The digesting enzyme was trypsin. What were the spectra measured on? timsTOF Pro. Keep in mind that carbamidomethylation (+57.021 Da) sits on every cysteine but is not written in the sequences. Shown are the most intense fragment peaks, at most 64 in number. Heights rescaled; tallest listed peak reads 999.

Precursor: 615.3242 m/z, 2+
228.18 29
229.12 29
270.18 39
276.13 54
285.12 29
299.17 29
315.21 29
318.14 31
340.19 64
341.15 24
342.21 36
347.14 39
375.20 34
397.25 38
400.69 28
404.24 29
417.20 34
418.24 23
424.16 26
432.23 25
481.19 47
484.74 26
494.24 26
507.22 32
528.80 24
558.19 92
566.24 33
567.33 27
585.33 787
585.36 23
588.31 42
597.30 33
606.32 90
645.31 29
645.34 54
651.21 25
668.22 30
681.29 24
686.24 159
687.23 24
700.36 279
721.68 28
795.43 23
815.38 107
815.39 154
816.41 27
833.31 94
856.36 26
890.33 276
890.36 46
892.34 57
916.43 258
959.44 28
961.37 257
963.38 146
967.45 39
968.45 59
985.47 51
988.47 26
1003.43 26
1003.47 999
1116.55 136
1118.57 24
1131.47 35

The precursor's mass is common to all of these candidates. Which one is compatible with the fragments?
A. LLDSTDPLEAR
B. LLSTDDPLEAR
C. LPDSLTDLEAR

(B)

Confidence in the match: 0.99
Peak identities: 340.19 int PLE; 375.20 y3+; 417.20 int LSTD; 567.33 y5-H2O+; 585.33 y5+; 606.32 precursor-H2O++; 645.31 b6+; 700.36 y6+; 815.39 y7+; 916.43 y8+; 985.47 y9-H2O+; 1003.47 y9+; 1116.55 y10+